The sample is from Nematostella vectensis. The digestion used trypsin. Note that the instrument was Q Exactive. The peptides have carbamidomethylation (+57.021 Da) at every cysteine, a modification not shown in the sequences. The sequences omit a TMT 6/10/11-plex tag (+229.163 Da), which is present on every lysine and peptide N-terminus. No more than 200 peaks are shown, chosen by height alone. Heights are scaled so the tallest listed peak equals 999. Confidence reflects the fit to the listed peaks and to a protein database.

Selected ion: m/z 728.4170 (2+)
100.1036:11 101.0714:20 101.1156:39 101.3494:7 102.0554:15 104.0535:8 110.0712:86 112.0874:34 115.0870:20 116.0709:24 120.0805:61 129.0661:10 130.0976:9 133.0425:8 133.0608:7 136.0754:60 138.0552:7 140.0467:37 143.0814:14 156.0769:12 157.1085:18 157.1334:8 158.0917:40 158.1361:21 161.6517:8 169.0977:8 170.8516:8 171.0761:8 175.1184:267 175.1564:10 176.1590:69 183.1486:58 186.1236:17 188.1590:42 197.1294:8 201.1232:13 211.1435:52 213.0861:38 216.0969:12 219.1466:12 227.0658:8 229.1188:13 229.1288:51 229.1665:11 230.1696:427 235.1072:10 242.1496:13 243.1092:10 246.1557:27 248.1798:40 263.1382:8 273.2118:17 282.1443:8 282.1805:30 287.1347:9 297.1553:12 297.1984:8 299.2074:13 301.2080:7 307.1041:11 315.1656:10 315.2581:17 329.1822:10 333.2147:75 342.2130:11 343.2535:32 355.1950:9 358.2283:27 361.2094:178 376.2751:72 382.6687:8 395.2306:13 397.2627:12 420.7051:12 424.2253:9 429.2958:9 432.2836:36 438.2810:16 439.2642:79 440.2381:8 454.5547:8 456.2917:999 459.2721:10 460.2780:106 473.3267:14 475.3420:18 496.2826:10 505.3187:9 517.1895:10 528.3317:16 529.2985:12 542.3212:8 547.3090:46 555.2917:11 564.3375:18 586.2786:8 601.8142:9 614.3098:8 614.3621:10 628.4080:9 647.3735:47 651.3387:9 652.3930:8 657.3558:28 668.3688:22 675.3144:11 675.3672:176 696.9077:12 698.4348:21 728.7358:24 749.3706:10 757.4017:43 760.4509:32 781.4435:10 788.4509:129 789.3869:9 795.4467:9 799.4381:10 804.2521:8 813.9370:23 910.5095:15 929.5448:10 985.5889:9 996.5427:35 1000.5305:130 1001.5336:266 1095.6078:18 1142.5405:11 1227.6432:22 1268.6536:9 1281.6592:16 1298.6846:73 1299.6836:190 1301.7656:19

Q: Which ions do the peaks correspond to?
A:
175.1184: y(1)
246.1557: y(2)
456.2917: y(4)
668.3688: y(6)
996.5427: y(9)
1095.6078: y(10)
361.2094: b(1)
460.2780: b(2)
547.3090: b(3)
675.3672: b(4)
788.4509: b(5)
1000.5305: b(7)
157.1085: y(1)-18
158.0917: y(1)-17
229.1288: y(2)-17
342.2130: y(3)-17
438.2810: y(4)-18
439.2642: y(4)-17
651.3387: y(6)-17
529.2985: b(3)-18
657.3558: b(4)-18
333.2147: a(1)
432.2836: a(2)
647.3735: a(4)
760.4509: a(5)
183.1486: internal LP-28
211.1435: internal LP
213.0861: internal PD
216.0969: internal SQ
242.1496: internal QL
282.1805: internal PLA
297.1553: internal VSQ-18
315.1656: internal VSQ
329.1822: internal SQL
101.0714: immonium Q
104.0535: immonium M
112.0874: immonium R-17
230.1696: tag ion

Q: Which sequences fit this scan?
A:
  MVSQLPDPLAR, 99%

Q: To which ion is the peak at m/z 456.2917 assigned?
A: m/z 456.2917 is labelled y(4), which refers to the last 4 residues (PLAR), charge 1+.

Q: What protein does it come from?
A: JmjC domain-containing protein (NEMVEDRAFT_v1g244906, A7SFI3), residues 131 to 141.